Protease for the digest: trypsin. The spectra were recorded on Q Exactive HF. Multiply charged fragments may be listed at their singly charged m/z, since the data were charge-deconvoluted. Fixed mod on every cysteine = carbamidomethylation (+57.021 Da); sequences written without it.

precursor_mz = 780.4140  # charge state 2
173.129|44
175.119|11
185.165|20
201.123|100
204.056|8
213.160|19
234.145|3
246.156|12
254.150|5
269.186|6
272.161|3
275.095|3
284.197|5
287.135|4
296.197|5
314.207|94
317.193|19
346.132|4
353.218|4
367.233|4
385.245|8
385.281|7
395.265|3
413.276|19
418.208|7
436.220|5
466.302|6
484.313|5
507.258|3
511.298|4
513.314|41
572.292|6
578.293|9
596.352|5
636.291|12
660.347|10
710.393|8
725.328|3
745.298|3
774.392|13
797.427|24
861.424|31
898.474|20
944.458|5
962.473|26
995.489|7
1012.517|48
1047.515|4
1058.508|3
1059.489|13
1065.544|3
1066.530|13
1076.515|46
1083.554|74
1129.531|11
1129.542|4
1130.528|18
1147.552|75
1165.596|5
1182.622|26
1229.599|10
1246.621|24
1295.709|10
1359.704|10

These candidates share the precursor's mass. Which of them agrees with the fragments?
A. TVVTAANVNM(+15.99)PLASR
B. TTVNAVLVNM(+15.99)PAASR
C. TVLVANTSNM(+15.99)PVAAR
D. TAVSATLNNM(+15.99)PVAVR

The answer is C. b and y ion matches: 3 for A, 2 for B, 17 for C and 2 for D.

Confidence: 0.99
Fragment assignments: 173.129 (a(2)) | 175.119 (y(1)) | 185.165 (int VL-CO) | 201.123 (b(2)) | 213.160 (int VL) | 246.156 (y(2)) | 284.197 (int LVA) | 287.135 (int ANT) | 296.197 (b(3)-H2O) | 314.207 (b(3)) | 317.193 (y(3)) | 385.281 (a(4)) | 395.265 (b(4)-H2O) | 413.276 (b(4)) | 466.302 (b(5)-H2O) | 484.313 (b(5)) | 513.314 (y(5)) | 596.352 (y(6)-CH4SO) | 660.347 (y(6)) | 710.393 (y(7)-CH4SO) | 774.392 (y(7)) | 797.427 (y(8)-CH4SO) | 861.424 (y(8)) | 898.474 (y(9)-CH4SO) | 944.458 (y(9)-H2O) | 962.473 (y(9)) | 1012.517 (y(10)-CH4SO) | 1047.515 (b(10)) | 1058.508 (y(10)-H2O) | 1059.489 (y(10)-NH3) | 1076.515 (y(10)) | 1083.554 (y(11)-CH4SO) | 1129.542 (y(11)-H2O) | 1130.528 (y(11)-NH3) | 1147.552 (y(11)) | 1182.622 (y(12)-CH4SO) | 1229.599 (y(12)-NH3) | 1246.621 (y(12)) | 1295.709 (y(13)-CH4SO) | 1359.704 (y(13))